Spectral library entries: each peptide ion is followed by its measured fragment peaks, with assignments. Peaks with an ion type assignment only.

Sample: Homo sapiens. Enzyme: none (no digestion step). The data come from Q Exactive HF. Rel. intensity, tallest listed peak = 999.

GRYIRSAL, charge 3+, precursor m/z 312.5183
86.097	999	imm. L/I
132.102	184	y1
136.076	43	imm. Y
197.103	48	b2-NH3
323.693	55	b5²⁺
367.208	57	b6²⁺
446.273	71	y4
Probability correct: 0.98